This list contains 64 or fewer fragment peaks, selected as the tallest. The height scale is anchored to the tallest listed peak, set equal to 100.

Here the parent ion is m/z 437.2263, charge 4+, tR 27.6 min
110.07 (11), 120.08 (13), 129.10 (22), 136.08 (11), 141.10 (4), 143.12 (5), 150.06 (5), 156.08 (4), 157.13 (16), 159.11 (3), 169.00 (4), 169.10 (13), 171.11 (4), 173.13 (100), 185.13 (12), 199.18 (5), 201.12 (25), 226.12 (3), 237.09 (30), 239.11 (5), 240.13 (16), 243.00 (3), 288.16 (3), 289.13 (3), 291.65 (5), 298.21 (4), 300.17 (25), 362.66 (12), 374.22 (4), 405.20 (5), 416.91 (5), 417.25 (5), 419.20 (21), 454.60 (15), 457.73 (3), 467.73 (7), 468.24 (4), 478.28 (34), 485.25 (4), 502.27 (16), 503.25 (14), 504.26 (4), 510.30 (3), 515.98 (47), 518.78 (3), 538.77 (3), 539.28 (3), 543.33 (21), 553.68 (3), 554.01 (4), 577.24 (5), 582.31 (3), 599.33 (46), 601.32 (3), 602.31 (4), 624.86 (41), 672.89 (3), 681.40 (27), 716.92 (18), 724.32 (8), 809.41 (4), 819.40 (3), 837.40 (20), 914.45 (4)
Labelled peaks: {"110.07": "imm. H", "120.08": "imm. F", "239.11": "b2", "240.13": "internal-PAA", "289.13": "b6²⁺", "291.65": "y5-NH3²⁺", "300.17": "y5²⁺", "362.66": "b7²⁺", "374.22": "y3", "419.20": "b8²⁺", "467.73": "b9²⁺", "502.27": "y4", "503.25": "b10²⁺", "538.77": "b11²⁺", "599.33": "y5", "724.32": "b7", "809.41": "a8", "837.40": "b8"}
Match: THSGGHFIPAAAPQRQA
Confidence: 99%
PTMs: none
Elemental formula: C76H116N26O22
Calculated monoisotopic mass: 1744.8757 Da
Precursor mass error: +0.2 ppm
Source protein: Esterase OVCA2 (OVCA2, Q8WZ82)
Protein's organism: Homo sapiens
Observed mass: 1744.876 Da

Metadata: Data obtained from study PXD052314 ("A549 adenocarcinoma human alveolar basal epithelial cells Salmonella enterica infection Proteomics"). Species in the dataset: Escherichia coli and Homo sapiens. Sample conditions: strain: A549; material: cells. Data were acquired on peptides that had not been treated with a protease. MS instrument: Orbitrap Exploris 480 | fragmentation: HCD.